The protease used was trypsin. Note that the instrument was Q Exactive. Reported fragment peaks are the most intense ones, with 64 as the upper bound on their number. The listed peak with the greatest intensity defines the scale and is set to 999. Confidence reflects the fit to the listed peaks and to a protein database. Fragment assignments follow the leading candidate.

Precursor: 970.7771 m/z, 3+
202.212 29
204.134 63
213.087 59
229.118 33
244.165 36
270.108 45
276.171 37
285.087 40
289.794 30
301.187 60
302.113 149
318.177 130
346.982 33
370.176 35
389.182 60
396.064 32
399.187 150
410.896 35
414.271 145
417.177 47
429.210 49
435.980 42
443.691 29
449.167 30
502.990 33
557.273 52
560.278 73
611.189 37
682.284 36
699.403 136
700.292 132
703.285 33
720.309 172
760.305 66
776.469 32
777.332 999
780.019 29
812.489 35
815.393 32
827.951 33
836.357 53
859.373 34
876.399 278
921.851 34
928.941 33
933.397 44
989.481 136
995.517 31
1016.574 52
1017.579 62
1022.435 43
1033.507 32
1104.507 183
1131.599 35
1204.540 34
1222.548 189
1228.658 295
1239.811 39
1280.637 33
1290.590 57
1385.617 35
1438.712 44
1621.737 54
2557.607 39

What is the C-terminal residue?
It is lysine (K).

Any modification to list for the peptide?
Yes (carbamidomethylation on C20).

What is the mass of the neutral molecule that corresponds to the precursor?
A neutral mass of 2909.309 Da follows from (m/z − 1.00728) × 3.

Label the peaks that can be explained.
777.332 [y7], 876.399 [y8], 1222.548 [b10], 1104.507 [y10], 720.309 [y6], 399.187 [int(PTAE)], 302.113 [int(WD)], 989.481 [y9], 700.292 [int(PTAEWD)], 318.177 [y3], 560.278 [y5], 760.305 [y7-NH3], 204.134 [y2], 1290.590 [y11], 836.357 [b7], 429.210 [y4-NH3], 1022.435 [b8], 276.171 [b2], 859.373 [y8-NH3], 1204.540 [b10-H2O], 703.285 [y6-NH3], 229.118 [int(DL)]

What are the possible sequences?
FKWDSGDWVTPTAEWDLVGC[Carbamidomethyl]NQNGK
P(correct): 0.99

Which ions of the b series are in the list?
b2, b7, b8 and b10.